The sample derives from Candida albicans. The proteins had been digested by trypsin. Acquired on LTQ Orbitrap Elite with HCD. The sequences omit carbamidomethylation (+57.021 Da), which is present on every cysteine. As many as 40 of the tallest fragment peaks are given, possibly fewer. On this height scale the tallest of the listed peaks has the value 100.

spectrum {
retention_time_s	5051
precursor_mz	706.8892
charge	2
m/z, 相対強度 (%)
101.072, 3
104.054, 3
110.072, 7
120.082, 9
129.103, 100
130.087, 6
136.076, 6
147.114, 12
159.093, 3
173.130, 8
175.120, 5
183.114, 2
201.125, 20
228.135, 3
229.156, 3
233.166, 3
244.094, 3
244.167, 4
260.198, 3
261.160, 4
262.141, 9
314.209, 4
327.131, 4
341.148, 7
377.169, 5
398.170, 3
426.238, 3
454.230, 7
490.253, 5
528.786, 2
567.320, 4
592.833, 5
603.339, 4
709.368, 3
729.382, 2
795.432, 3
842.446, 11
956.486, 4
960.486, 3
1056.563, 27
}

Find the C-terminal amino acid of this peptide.
K = lysine.

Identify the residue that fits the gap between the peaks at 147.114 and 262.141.
The spacing comes out at 115.027. That corresponds to aspartate (D), residue mass 115.027.

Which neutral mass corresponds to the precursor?
1411.764 Da, the result of (m/z minus 1.00728) times 2.

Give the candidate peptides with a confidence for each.
DLKPENILLDDK - 0.99

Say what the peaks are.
[(129.10, "y(1)-H2O"), (130.09, "y(1)-NH3"), (147.11, "y(1)"), (201.13, "a(2)"), (262.14, "y(2)"), (341.15, "int PEN"), (377.17, "y(3)"), (454.23, "int PENI"), (490.25, "y(4)"), (528.79, "y(9)²⁺"), (567.32, "b(10)-H2O²⁺"), (592.83, "y(10)²⁺"), (603.34, "y(5)"), (1056.56, "y(9)")]